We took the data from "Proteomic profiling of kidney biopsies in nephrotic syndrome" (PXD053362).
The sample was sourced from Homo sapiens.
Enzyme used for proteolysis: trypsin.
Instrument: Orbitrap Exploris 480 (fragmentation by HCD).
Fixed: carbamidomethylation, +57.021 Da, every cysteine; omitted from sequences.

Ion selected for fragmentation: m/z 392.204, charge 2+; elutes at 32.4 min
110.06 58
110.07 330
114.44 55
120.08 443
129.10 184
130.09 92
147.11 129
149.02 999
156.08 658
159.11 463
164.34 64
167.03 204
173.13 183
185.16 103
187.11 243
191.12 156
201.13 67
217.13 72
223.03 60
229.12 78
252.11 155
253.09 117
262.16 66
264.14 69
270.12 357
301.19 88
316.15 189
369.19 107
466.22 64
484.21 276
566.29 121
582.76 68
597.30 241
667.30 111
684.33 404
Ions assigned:
156.08,y1 +H
270.12,y2 +N
369.19,y3 +V
484.21,y4 +D
597.30,y5 +L
684.33,y6 +S
187.11,b2 +VS
252.11,y2-H2O
253.09,y2-NH3
667.30,y6-NH3
159.11,a2
173.13,int SL-CO
201.13,int SL
229.12,int LD
316.15,int SLD
110.07,immonium H
Ranked matches: {"VSLDVNH": "99%"}
Modified residues: none
Formula: C33H54N10O12
Source protein: Heat shock protein beta-1 (HSPB1, P04792)
Residues: 97-103
Protein's organism: Homo sapiens
Precursor neutral mass: 782.393 Da
Specificity: one end was not made by the enzyme
Order not shown by the fragments: none